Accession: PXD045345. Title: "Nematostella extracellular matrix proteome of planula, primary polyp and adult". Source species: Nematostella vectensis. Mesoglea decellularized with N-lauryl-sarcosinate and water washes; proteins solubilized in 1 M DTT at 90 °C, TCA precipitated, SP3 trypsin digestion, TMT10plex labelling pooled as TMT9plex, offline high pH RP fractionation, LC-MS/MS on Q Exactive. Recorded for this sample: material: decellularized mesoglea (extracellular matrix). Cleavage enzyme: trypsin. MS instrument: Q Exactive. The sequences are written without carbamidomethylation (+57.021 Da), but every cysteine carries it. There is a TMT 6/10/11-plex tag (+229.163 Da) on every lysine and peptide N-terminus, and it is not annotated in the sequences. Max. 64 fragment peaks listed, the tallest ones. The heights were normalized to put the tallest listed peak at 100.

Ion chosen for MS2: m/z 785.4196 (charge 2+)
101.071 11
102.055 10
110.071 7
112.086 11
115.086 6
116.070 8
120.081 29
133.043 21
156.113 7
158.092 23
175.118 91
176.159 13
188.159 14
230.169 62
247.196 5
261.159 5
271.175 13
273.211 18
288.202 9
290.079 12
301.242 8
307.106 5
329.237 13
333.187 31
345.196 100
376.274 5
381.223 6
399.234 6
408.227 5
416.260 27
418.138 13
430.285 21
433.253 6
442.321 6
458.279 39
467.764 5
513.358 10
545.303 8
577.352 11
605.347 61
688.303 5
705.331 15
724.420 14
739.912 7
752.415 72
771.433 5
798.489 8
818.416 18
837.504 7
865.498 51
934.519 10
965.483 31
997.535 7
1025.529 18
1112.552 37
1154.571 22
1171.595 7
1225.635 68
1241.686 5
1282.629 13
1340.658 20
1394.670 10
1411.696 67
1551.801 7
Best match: DLFFLCEQLR
Chance of being right: 99%
Molecular formula: C69[13C]4H113N16[15N]O19S
Precursor mass error: +1.4 ppm
From protein: phosphatidylinositol-3,5-bisphosphate 3-phosphatase (NEMVEDRAFT_v1g241000, A7RVM7)
Protein positions: 560-569
Fragment assignments:
Q immonium: 101.071
E immonium: 102.055
R-NH3 immonium: 112.086
F immonium: 120.081
C(cam) immonium: 133.043
y1-NH3: 158.092
y1: 175.118
whole tag: 230.169
int. LF: 261.159
y2-NH3: 271.175
y2: 288.202
int. CE: 290.079
b1: 345.196
y3-NH3: 399.234
int. LFF: 408.227
y3: 416.260
int. CEQ: 418.138
a2: 430.285
b2: 458.279
y4: 545.303
a3: 577.352
b3: 605.347
y5-NH3: 688.303
y5: 705.331
a4: 724.420
b4: 752.415
y6: 818.416
a5: 837.504
b5: 865.498
y7: 965.483
a6: 997.535
b6: 1025.529
y8: 1112.552
b7: 1154.571
y9: 1225.635
b8: 1282.629